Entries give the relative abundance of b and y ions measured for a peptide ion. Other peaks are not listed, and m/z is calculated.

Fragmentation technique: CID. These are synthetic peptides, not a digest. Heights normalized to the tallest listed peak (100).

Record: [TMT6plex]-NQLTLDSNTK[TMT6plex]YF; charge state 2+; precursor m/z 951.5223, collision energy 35
344.213|8 b1+
472.272|24 b2+
585.356|16 b3+
659.348|2 y9++
686.407|34 y3+
715.890|1 y10++
779.919|6 y11++
787.455|76 y4+
799.488|17 b5+
868.983|74 b11++
901.498|12 y5+
914.514|95 b6+
988.530|100 y6+
1001.547|8 b7+
1103.557|28 y7+
1115.589|7 b8+
1216.641|29 y8+
1317.689|27 y9+
1430.773|10 y10+
1558.831|2 y11+

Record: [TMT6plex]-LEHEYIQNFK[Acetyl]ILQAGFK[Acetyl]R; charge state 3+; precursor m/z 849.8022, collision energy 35
343.254|4 b1+
345.224|3 y2+
369.703|4 b4++
431.251|1 y7++
451.234|8 b5++
472.297|3 b2+
492.293|6 y3+
507.777|2 b6++
549.314|26 y4+
571.806|9 b7++
572.846|3 y9++
609.356|3 b3+
620.352|26 y5+
628.827|7 b8++
646.380|2 y10++
702.361|24 b9++
703.401|10 y11++
738.398|6 b4+
748.410|27 y6+
767.430|4 y12++
787.414|100 b10++
823.972|5 y13++
861.494|28 y7+
900.498|27 b12++
901.462|22 b5+
905.504|1 y14++
964.528|30 b13++
970.025|2 y15++
974.578|22 y8+
1000.046|37 b14++
1014.546|12 b6+
1028.557|11 b15++
1102.091|2 b16++
1103.076|7 y17++
1142.604|7 b7+
1144.684|12 y9+
1187.144|3 b17++
1256.647|3 b8+
1291.752|3 y10+
1403.716|5 b9+
1405.795|3 y11+
1533.854|1 y12+

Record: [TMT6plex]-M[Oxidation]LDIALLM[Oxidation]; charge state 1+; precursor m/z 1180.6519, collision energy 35
377.206|1 b1+
490.290|2 b2+
605.317|17 b3+
718.401|17 b4+
789.438|30 b5+
902.522|64 b6+
1015.606|100 b7+

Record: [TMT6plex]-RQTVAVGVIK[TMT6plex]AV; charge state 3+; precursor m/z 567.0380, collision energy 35
308.192|3 b3++
357.727|6 b4++
379.771|3 y5++
386.271|9 b1+
393.245|44 b5++
442.779|41 b6++
457.815|15 y7++
471.290|100 b7++
514.330|6 b2+
520.824|97 b8++
542.868|3 y9++
546.381|71 y3+
577.366|29 b9++
659.465|62 y4+
714.446|9 b4+
755.995|15 b10++
758.534|12 y5+
785.483|15 b5+
791.514|9 b11++
815.555|38 y6+
884.552|12 b6+
914.624|6 y7+
941.573|15 b7+
985.661|6 y8+
1040.641|9 b8+

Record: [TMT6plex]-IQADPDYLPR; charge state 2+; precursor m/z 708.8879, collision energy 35
272.172|1 y2+
343.254|4 b1+
385.256|1 y3+
471.313|4 b2+
542.350|2 b3+
548.319|54 y4+
657.377|100 b4+
760.399|96 y6+
869.457|41 b6+
875.426|1 y7+
946.463|2 y8+
1032.520|3 b7+
1074.521|5 y9+
1145.604|5 b8+